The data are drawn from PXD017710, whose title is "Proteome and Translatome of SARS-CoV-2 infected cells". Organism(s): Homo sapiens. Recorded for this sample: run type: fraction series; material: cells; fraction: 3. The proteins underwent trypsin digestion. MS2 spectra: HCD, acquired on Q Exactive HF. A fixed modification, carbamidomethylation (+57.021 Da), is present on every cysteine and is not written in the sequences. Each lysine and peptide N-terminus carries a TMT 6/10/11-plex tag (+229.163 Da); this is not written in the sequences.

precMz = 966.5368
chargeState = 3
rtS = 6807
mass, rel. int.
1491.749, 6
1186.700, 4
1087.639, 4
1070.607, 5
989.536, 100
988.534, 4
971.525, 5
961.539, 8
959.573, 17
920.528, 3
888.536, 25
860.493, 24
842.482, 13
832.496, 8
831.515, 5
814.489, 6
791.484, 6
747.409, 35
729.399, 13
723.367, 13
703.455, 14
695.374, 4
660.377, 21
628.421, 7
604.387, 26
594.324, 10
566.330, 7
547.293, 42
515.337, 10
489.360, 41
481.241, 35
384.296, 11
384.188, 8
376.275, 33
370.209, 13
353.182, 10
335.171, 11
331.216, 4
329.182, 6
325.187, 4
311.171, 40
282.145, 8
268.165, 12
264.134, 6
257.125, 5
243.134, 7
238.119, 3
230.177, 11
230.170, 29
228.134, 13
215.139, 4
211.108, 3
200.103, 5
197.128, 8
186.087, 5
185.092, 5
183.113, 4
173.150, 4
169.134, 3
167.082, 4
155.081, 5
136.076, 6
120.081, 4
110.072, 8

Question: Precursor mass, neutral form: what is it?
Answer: Computed: 2896.589 Da. Method: (m/z − 1.00728) × 3.

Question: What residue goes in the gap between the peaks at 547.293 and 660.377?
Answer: The step is 113.084; leucine or isoleucine (L/I) has residue mass 113.084 and matches it.

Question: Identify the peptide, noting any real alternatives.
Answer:
* TTDISIEPPSAQLEVQAGQVDLK: 99%

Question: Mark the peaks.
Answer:
376.275,y1
489.360,y2
604.387,y3
703.455,y4
831.515,y5
888.536,y6
959.573,y7
1087.639,y8
1186.700,y9
331.216,b1
547.293,b3
660.377,b4
747.409,b5
860.493,b6
989.536,b7
814.489,y5-NH3
1070.607,y8-NH3
729.399,b5-H2O
842.482,b6-H2O
971.525,b7-H2O
832.496,a6
961.539,a7
167.082,int PS-H2O
185.092,int PS
186.087,int GQ
200.103,int AQ
215.139,int IE-CO
228.134,int VQ
243.134,int IE
257.125,int QAG
264.134,int PPS-H2O
282.145,int PPS
353.182,int PPSA
384.188,int PSAQ
481.241,int PPSAQ
594.324,int PPSAQL
230.170,cleaved tag

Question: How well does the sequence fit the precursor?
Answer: m/z calculated: 966.5339. Resulting error: +3.0 ppm.

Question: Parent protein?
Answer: Protein AHNAK2 (AHNAK2, Q8IVF2), residues 3023 to 3045.